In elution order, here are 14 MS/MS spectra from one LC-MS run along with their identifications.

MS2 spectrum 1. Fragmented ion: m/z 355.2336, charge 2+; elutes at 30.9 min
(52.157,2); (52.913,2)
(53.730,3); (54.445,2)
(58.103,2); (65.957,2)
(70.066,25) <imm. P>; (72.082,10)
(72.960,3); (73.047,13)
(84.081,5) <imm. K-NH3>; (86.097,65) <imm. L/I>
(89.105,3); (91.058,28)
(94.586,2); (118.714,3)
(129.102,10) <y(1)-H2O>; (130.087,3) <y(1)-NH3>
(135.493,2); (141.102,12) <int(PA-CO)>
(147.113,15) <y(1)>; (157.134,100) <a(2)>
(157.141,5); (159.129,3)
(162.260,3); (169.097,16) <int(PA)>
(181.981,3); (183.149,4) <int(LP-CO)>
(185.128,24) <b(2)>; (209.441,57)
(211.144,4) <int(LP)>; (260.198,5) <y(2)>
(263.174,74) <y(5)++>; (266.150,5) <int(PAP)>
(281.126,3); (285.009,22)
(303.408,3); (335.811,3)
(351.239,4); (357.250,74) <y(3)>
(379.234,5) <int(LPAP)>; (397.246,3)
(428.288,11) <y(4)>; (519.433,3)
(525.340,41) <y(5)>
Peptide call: ALPAPLK
Assignment confidence: 99%
Bonds covered: 5 of 6; Observed mass: 708.453 Da

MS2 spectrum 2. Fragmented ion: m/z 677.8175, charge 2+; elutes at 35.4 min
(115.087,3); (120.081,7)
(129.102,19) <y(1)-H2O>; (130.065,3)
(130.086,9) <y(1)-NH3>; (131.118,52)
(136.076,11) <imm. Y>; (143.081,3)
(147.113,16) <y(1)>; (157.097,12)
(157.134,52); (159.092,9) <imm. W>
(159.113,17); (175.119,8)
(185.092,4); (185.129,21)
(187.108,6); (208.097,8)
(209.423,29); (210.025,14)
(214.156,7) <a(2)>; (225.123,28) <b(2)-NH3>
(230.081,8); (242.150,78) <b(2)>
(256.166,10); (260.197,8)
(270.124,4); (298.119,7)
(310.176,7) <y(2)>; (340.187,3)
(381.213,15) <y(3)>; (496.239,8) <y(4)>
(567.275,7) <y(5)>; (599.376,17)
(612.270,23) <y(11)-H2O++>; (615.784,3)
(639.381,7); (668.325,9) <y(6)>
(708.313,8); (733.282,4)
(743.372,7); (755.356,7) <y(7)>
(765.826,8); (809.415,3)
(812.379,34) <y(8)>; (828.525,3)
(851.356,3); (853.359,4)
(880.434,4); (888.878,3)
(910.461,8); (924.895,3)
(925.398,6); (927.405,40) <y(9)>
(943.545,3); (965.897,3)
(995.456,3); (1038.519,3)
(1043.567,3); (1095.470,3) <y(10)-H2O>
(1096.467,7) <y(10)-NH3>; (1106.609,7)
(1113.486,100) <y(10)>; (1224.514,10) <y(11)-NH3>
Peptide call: IQWDGSTADAYK
Assignment confidence: 99%
Bonds covered: 10 of 11; Observed mass: 1353.620 Da

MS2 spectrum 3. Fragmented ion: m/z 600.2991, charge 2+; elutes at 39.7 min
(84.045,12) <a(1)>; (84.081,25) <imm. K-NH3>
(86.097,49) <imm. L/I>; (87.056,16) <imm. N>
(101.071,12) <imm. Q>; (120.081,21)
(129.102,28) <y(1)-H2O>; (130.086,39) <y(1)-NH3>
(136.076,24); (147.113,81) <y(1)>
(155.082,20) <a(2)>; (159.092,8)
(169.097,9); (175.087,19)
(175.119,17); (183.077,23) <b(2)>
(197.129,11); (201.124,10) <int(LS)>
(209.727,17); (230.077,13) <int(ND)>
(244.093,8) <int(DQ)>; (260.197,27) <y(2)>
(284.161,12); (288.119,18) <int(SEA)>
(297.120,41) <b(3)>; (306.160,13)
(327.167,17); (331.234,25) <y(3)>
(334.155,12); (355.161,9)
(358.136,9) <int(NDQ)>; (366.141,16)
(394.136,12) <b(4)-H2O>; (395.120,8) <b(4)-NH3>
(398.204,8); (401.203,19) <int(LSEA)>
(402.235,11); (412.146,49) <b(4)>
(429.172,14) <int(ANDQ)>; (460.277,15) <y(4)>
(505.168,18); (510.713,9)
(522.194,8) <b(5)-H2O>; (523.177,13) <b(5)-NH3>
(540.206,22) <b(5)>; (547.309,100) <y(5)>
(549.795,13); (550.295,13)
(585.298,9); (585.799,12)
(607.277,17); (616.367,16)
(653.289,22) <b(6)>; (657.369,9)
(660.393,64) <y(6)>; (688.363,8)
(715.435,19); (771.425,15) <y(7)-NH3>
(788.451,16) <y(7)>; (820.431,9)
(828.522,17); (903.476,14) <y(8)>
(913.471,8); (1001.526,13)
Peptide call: [Gln->pyro-Glu]-QANDQLSEAIK
Assignment confidence: 99%
Bonds covered: 9 of 10; Observed mass: 1198.584 Da
Probably mixed in: ESGVLVTIGPTK/2 at m/z 600.85, with 402.235: y(4) | 616.367: y(6) | 715.435: y(7) | 828.522: y(8)

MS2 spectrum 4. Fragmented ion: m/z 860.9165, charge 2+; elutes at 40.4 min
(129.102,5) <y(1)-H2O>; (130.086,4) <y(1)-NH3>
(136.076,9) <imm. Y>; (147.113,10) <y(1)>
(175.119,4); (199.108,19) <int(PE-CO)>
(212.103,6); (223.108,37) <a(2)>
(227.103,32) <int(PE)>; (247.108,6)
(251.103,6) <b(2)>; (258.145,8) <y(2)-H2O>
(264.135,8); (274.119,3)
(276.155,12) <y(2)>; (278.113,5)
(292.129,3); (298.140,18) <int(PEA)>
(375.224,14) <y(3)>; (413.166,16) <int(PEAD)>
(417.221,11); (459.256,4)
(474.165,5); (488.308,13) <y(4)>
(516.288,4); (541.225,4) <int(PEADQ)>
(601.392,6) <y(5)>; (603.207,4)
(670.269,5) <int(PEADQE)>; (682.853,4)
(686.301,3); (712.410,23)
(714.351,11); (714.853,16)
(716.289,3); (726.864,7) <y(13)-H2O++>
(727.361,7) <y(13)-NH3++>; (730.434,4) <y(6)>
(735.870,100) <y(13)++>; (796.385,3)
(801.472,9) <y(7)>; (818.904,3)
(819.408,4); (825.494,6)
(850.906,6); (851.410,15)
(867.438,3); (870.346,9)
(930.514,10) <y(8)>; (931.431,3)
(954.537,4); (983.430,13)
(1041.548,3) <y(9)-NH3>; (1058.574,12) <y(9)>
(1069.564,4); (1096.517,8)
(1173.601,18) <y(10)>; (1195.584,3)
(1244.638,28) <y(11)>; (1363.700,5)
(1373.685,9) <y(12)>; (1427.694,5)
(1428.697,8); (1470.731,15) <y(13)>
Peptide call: SYPEADQEAEIIVEK
Assignment confidence: 99%
Bonds covered: 13 of 14; Observed mass: 1719.818 Da

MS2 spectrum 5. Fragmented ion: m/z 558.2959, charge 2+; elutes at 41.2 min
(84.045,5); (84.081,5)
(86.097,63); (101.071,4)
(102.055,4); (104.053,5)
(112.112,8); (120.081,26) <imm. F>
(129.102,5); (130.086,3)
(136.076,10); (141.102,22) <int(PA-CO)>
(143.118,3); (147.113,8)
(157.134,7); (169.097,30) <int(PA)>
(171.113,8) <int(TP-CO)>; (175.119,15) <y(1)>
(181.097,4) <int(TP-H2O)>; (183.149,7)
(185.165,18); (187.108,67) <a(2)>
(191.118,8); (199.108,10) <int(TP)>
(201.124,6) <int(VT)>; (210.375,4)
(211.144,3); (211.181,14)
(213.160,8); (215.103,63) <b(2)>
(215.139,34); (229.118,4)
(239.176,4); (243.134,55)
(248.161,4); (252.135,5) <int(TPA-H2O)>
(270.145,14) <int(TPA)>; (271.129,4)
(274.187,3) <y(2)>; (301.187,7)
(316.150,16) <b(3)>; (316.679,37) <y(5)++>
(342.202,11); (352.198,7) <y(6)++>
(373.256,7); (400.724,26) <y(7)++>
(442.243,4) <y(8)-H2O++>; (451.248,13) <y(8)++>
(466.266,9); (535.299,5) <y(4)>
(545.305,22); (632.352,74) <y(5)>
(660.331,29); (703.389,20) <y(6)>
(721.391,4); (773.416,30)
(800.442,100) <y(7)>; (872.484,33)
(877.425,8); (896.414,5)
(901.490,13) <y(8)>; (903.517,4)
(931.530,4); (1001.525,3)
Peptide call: DVTPAPFNVR
Assignment confidence: 99%
Bonds covered: 7 of 9; Observed mass: 1114.577 Da
Probably mixed in: LEVLDGDVVR/2 at m/z 557.81, with 243.134: b(2) | 342.202: b(3) | 373.256: y(3) | 545.305: y(5) | 660.331: y(6) | 773.416: y(7) | 872.484: y(8) | 1001.525: y(9)

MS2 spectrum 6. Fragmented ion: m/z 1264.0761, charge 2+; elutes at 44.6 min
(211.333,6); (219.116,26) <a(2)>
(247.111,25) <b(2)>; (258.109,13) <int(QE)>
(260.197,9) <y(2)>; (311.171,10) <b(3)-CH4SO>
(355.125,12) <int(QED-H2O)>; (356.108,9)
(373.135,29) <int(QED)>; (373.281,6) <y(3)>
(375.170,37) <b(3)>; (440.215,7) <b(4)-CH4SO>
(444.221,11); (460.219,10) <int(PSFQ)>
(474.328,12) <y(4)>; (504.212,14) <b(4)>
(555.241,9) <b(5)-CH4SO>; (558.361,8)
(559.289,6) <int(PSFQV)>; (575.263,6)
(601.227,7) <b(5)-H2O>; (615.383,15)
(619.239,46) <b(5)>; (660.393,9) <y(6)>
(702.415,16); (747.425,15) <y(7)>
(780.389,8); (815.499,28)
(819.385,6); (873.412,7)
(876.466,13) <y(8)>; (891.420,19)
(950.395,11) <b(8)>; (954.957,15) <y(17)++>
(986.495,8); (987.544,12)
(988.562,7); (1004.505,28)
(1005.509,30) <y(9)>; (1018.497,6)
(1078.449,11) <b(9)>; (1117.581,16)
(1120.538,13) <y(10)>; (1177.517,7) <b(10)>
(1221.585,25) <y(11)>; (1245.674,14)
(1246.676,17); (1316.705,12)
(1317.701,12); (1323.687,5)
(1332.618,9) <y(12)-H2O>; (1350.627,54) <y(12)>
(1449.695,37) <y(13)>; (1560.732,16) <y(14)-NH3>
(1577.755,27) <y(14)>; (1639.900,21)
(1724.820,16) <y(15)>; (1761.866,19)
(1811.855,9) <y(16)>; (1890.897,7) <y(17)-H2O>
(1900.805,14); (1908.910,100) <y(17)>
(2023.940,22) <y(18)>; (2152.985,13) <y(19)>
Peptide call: M[Oxidation]VQEDPSFQVETDEESGETIIK
Assignment confidence: 99%
Bonds covered: 18 of 21; Observed mass: 2526.138 Da

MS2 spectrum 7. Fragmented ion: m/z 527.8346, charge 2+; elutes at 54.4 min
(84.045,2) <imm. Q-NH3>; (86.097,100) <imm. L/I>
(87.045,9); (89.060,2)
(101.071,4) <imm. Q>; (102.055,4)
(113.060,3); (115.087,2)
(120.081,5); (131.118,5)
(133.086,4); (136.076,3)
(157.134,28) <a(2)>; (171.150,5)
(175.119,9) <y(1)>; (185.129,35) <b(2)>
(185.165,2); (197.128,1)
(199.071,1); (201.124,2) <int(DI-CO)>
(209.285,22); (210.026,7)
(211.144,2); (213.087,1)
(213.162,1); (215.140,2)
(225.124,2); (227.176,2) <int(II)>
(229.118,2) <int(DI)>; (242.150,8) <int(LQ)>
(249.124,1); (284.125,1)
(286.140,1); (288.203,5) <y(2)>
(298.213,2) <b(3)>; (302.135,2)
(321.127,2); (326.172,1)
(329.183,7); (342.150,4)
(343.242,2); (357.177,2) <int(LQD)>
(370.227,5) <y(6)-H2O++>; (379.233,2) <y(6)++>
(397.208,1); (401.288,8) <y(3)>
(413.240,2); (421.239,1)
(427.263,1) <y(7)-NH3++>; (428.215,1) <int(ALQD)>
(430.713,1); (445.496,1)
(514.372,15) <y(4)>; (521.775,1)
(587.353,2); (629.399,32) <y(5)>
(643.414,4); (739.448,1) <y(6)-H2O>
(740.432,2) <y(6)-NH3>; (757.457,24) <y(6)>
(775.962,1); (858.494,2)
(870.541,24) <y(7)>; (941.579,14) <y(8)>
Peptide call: IALQDIILR
Assignment confidence: 99%
Bonds covered: 8 of 8; Observed mass: 1053.655 Da

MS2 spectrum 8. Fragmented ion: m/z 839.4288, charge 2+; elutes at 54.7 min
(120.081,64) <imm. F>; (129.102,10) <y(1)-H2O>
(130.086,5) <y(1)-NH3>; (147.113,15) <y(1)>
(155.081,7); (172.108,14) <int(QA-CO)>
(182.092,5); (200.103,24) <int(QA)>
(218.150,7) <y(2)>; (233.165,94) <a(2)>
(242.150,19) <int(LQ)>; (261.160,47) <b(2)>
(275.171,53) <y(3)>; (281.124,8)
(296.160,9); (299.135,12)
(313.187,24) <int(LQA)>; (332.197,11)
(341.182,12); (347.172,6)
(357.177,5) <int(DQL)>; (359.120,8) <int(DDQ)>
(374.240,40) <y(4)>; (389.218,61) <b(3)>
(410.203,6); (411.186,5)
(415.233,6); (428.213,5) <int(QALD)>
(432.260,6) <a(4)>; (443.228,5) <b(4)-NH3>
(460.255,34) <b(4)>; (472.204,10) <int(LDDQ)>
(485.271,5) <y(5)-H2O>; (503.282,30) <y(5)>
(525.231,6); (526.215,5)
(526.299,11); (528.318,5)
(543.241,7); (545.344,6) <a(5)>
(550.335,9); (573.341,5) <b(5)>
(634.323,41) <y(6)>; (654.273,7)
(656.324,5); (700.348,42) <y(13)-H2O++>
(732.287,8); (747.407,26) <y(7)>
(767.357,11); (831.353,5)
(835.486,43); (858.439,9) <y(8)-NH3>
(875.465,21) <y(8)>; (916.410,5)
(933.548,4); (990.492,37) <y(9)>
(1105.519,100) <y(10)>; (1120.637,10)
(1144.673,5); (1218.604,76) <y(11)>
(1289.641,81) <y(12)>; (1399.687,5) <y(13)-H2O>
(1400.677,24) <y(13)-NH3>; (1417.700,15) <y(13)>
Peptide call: FLQALDDQLMEVGAK
Assignment confidence: 99%
Bonds covered: 13 of 14; Observed mass: 1676.843 Da

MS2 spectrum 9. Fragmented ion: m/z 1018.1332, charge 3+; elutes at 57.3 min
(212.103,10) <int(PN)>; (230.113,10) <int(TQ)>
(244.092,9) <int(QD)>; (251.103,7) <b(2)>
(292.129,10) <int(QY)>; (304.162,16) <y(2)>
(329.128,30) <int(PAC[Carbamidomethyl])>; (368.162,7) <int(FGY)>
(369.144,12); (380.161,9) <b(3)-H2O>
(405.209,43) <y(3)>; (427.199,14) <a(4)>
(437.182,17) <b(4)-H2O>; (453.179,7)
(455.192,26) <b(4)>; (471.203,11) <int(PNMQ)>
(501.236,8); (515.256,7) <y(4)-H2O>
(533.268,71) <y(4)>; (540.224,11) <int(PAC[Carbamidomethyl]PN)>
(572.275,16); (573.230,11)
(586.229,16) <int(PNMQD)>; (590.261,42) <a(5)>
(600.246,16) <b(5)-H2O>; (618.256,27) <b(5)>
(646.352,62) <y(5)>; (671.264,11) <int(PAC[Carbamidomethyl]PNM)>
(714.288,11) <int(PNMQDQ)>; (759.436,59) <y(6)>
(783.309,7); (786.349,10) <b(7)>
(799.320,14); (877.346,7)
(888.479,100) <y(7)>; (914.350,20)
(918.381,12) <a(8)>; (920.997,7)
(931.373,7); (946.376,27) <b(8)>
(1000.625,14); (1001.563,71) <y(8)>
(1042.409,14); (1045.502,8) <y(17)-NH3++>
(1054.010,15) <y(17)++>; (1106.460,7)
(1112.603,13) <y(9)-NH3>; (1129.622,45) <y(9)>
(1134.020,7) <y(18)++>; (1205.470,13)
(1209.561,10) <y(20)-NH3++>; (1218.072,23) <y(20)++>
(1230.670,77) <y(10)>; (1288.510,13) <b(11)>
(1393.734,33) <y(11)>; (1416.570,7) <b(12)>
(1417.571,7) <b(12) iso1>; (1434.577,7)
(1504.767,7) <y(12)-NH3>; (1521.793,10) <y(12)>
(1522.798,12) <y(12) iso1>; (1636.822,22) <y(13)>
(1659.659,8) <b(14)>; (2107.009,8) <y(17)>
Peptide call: YSFGYPAC[Carbamidomethyl]PNMQDQYTQLELLQTER
Assignment confidence: 99%
Bonds covered: 18 of 24; Observed mass: 3051.378 Da

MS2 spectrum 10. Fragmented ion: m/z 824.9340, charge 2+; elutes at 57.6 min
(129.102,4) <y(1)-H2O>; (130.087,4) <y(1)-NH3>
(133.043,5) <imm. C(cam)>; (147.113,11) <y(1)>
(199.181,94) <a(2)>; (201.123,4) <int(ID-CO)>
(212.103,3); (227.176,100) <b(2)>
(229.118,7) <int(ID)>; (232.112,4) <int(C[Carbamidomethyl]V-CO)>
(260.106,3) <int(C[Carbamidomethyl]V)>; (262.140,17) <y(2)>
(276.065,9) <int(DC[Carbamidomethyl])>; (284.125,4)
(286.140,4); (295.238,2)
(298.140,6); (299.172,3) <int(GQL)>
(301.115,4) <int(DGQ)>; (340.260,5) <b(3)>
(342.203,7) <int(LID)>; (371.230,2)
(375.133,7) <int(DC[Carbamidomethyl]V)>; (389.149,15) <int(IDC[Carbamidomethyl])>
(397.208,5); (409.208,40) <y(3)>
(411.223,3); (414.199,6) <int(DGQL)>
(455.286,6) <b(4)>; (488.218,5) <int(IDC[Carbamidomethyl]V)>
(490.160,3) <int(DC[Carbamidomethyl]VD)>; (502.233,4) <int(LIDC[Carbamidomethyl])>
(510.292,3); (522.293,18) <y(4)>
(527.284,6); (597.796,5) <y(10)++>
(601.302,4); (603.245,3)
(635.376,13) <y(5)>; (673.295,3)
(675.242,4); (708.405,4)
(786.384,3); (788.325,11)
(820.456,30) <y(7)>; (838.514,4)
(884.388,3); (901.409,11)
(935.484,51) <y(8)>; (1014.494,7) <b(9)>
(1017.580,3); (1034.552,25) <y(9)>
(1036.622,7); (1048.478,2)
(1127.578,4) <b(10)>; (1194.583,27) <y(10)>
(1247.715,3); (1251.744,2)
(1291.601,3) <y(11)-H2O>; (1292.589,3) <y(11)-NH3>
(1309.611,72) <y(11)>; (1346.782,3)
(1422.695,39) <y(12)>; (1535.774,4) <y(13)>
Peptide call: ILIDC[Carbamidomethyl]VDGQLIFDK
Assignment confidence: 99%
Bonds covered: 12 of 13; Observed mass: 1647.853 Da

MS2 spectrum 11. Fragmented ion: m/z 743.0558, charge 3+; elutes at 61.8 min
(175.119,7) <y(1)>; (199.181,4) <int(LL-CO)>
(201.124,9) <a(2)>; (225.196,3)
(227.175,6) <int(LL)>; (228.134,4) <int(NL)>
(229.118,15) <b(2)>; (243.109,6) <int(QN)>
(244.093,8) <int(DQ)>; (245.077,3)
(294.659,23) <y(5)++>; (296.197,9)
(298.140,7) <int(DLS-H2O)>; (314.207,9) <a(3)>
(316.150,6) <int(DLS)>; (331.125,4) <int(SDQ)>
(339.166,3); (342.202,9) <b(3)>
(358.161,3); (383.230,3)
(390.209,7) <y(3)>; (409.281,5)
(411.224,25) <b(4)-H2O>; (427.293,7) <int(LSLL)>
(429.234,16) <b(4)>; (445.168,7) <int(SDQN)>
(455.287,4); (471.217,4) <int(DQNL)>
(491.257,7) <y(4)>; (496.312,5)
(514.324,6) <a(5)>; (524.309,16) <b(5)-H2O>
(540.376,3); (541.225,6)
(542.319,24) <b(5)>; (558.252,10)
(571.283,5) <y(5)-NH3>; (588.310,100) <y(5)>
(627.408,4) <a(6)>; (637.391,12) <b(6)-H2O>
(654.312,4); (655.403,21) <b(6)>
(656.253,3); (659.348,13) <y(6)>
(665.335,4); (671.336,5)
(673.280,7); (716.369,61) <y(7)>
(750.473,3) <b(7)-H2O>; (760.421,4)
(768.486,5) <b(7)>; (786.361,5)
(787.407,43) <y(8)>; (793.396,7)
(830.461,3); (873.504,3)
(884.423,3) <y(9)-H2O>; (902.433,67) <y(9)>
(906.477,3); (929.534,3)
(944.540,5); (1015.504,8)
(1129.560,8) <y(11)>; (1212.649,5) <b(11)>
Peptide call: IDLSLLLSDQNLDAGAPTSQR
Assignment confidence: 99%
Bonds covered: 16 of 20; Observed mass: 2226.146 Da

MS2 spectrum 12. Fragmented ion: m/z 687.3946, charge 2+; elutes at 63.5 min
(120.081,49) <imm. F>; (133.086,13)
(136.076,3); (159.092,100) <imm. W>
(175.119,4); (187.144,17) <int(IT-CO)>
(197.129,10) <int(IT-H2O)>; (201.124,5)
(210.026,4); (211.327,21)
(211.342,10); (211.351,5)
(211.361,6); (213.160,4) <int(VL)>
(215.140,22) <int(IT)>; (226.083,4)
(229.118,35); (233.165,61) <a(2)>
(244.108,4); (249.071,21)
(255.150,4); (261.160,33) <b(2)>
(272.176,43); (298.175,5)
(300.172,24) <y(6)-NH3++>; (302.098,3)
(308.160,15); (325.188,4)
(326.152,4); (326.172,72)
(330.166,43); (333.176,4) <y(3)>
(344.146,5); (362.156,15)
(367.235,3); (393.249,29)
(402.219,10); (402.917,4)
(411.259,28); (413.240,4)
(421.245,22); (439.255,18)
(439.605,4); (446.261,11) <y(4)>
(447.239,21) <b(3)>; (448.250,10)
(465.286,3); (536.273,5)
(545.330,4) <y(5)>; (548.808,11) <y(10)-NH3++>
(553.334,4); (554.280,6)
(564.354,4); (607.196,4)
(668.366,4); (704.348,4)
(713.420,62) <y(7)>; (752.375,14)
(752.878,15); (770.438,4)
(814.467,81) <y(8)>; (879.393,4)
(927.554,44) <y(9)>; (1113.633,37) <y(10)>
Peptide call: FLWITPAVLADK
Assignment confidence: 99%
Bonds covered: 7 of 11; Observed mass: 1372.775 Da

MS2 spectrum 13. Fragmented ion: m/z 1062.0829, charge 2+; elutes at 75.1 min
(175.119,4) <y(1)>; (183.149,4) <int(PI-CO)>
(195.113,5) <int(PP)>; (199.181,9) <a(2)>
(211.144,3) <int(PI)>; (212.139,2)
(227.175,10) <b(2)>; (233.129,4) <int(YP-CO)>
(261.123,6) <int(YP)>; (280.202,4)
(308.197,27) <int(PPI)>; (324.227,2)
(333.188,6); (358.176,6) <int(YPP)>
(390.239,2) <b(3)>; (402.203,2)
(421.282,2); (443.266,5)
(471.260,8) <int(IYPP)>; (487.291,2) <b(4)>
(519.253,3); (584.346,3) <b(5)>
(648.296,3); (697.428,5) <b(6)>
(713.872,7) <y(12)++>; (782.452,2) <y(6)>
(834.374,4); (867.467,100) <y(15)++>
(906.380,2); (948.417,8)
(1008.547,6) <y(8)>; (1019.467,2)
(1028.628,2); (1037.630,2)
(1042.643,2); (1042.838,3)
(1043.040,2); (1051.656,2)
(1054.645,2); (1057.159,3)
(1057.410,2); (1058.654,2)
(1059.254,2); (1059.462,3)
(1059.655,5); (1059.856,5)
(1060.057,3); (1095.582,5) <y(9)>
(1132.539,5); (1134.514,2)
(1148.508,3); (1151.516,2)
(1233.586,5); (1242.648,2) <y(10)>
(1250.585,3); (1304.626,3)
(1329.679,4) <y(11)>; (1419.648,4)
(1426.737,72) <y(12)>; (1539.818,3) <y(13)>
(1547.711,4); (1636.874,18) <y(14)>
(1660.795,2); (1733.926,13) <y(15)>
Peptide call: IIYPPIPSFSPELFAYLR
Assignment confidence: 99%
Bonds covered: 11 of 17; Observed mass: 2122.151 Da

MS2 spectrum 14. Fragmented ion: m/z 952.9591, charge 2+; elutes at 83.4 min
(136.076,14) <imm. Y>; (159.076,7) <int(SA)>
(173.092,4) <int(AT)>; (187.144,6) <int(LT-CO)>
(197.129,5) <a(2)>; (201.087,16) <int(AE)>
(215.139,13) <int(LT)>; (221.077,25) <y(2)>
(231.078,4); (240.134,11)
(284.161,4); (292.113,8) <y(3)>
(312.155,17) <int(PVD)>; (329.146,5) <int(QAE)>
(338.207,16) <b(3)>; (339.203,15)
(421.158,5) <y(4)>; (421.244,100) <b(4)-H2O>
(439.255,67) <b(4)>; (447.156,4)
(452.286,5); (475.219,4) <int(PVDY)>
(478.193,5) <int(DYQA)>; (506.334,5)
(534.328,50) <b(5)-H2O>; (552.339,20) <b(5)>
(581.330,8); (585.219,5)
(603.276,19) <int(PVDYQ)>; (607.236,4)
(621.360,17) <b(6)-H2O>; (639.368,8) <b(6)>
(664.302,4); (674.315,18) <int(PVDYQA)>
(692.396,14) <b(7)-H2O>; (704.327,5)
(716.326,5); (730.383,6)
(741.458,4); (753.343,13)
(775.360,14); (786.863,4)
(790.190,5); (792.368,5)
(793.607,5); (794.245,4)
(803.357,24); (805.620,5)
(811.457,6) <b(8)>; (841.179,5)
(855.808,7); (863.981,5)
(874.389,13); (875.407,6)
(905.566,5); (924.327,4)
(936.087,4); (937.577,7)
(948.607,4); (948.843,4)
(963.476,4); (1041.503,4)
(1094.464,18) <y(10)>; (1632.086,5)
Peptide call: [Gln->pyro-Glu]-QLLTLSATPVDYQAEASD
Assignment confidence: 90%
Bonds covered: 8 of 17; Observed mass: 1903.904 Da

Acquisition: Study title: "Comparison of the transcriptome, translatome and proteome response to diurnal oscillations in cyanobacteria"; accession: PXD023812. Material from Synechocystis sp. PCC 6803 substr. GT-I was analysed. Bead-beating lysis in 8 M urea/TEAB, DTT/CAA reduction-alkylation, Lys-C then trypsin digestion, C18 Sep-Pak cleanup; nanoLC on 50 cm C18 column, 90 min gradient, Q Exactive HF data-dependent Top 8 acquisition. Recorded for this sample: strain: PCC 6803 substrain GT-I; material: cells; medium: BG-11; setting: turbidostat photobioreactor, artificial day-night light regime, 7% CO2. Proteins were digested with trypsin. For these measurements the instrument was Q Exactive HF and fragmentation was done by HCD.